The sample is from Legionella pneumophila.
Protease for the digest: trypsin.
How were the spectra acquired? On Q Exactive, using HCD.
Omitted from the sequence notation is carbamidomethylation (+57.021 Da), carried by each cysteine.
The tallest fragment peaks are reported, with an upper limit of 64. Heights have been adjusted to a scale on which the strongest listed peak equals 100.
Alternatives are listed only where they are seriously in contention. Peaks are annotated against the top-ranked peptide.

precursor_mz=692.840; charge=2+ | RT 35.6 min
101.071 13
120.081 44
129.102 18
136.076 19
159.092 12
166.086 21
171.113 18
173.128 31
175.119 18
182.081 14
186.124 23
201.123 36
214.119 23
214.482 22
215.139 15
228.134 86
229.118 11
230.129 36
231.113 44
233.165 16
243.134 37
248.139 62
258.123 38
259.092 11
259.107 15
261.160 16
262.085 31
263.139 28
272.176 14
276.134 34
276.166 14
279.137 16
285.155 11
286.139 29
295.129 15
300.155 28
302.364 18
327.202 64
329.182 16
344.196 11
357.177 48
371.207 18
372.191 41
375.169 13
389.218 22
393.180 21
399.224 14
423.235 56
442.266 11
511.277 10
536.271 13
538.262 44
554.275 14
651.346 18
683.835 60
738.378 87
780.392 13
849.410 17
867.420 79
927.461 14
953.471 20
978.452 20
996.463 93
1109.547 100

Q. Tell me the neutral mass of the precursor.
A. Result 1383.665 Da; calc: (m/z − 1.00728) × 2.

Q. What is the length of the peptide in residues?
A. 11 residues long.

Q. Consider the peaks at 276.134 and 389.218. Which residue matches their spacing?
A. Observed 113.084, residue mass 113.084, matched to leucine or isoleucine (L/I).

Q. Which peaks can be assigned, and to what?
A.
  175.119 y(1)
  276.166 y(2)
  423.235 y(3)
  538.262 y(4)
  651.346 y(5)
  738.378 y(6)
  867.420 y(7)
  996.463 y(8)
  1109.547 y(9)
  276.134 b(2)
  389.218 b(3)
  849.410 y(7)-H2O
  978.452 y(8)-H2O
  258.123 b(2)-H2O
  259.107 b(2)-NH3
  371.207 b(3)-H2O
  372.191 b(3)-NH3
  101.071 a(1)
  248.139 a(2)
  683.835 precursor-H2O(2+)
  173.128 int(SI-CO)
  201.123 int(SI)
  215.139 int(LE-CO)
  229.118 int(ID)
  233.165 int(FL-CO)
  243.134 int(LE)
  259.092 int(EE)
  261.160 int(FL)
  120.081 imm(F)

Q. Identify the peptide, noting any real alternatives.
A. QFLEESIDFTR
Posterior probability: 99%

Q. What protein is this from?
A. Patatin (I8Y58_002016, A0AAN5R5J2), residues 116 to 126; it is shared, with other genes numbering 5.

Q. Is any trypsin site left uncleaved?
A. No.